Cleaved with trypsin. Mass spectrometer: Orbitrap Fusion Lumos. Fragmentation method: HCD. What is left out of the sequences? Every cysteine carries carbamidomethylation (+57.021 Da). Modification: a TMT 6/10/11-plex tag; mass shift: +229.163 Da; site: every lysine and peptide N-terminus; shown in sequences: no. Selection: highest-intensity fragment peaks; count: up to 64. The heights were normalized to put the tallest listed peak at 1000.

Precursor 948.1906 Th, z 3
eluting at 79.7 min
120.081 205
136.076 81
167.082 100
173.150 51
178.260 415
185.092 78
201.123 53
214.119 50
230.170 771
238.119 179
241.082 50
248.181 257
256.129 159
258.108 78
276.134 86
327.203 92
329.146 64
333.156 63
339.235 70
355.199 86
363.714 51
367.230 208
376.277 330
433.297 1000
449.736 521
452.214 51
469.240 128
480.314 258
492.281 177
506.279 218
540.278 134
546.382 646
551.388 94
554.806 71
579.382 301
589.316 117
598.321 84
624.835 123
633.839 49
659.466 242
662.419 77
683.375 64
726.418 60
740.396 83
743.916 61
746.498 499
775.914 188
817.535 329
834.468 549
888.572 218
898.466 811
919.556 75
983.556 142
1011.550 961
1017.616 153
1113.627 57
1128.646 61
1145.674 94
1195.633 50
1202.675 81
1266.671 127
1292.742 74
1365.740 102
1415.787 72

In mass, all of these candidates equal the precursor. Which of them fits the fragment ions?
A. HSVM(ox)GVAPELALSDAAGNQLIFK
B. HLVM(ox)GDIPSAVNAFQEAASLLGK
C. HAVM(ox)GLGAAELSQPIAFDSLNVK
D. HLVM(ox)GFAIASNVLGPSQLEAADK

Option B. Matched fragment ions of the b and y series: 4 for A, 28 for B, 2 for C and 6 for D.

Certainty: 99%
Fragment assignments: 433.30 is y2; 1011.55 is b7; 898.47 is b6; 230.17 is whole tag; 546.38 is y3; 834.47 is b6-64; 449.74 is b6^2+; 746.50 is y5; 376.28 is y1; 817.54 is y6; 579.38 is b3; 480.31 is b2; 659.47 is y4; 888.57 is y7; 506.28 is b7^2+; 367.23 is b1; 120.08 is F immonium; 775.91 is b13^2+; 238.12 is internal-PSA-18; 256.13 is internal-PSA; 1017.62 is y8; 983.56 is a7; 540.28 is internal-PSAVNA; 469.24 is internal-PSAVN; 1266.67 is b10; 624.84 is b10-18^2+; 589.32 is b9-18^2+; 1365.74 is b11; 167.08 is internal-PS-18; 551.39 is a3; 1145.67 is y9; 276.13 is internal-FQ; 355.20 is internal-PSAV; 598.32 is b9^2+; 740.40 is b12^2+; 1202.68 is b10-64; 185.09 is internal-PS; 258.11 is internal-QE; 662.42 is b4-64; 1292.74 is y10; 1415.79 is b12-64; 554.81 is b8^2+; 339.24 is a1; 683.38 is b11^2+; 329.15 is internal-QEA; 333.16 is internal-NAF; 1128.65 is y9-17; 726.42 is b4; 201.12 is internal-SL; 363.71 is b4^2+; 214.12 is internal-VN; 1195.63 is b9; 633.84 is b10^2+